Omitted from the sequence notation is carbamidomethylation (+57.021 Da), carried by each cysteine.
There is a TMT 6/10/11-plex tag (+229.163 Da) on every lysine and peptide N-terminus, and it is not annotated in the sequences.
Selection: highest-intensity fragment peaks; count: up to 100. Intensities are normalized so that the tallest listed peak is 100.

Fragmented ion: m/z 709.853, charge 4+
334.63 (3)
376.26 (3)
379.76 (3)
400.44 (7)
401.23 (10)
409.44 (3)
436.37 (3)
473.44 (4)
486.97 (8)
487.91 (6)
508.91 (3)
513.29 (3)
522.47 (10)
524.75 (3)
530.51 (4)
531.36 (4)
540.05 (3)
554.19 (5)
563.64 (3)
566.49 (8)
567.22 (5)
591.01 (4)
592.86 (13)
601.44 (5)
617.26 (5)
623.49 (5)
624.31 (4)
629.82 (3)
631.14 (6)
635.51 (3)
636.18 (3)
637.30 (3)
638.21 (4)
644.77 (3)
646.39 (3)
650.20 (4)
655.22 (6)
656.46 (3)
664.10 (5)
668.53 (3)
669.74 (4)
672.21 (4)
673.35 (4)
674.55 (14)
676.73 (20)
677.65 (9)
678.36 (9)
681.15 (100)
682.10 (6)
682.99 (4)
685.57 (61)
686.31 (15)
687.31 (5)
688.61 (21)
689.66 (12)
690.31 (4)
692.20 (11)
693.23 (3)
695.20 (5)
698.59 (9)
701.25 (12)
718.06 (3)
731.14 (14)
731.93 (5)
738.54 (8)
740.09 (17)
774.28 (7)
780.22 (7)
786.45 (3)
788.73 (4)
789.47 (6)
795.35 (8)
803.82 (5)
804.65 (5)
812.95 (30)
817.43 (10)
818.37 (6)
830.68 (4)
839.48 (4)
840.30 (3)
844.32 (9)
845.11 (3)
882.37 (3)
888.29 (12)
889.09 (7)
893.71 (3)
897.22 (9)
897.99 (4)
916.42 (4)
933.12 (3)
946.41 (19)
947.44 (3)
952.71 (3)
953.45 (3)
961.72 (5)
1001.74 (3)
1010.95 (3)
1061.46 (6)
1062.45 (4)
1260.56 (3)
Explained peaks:
- 401.23: y3 +PER
- 522.47: y7^2
- 592.86: y13^3
- 617.26: b4
- 817.43: b6 +SI
- 946.41: b7 +E
- 1061.46: b8 +D
- 1260.56: b10 +AQ
- 681.15: b11^2 +T
- 812.95: b18^3
- 740.09: y11-H3PO4^2
- 686.31: b5-H2O
- 897.22: y14-H3PO4^2 or b14^2
- 685.57: precursor-H3PO4^4
- 818.37: b6 M+1
- 947.44: b7 M+1
- 1062.45: b8 M+1
Peptide: NEGSSIEDAQTS[Phospho]QHATLKPER (confidence 65%); alternatively NEGSSIEDAQT[Phospho]SQHATLKPER (confidence 25%)
Taxon: Homo sapiens
Neutral mass: 2835.383 Da

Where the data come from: Derived from Homo sapiens. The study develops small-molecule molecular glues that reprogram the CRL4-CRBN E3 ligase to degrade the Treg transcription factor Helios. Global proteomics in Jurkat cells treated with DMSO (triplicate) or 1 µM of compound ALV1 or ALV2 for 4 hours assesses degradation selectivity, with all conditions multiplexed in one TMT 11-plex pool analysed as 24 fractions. The protein sample was treated with trypsin for digestion. Tandem mass spectra were obtained on Orbitrap Fusion Lumos by means of CID fragmentation. Fragments were measured at unit resolution, so match them within 0.5 m/z.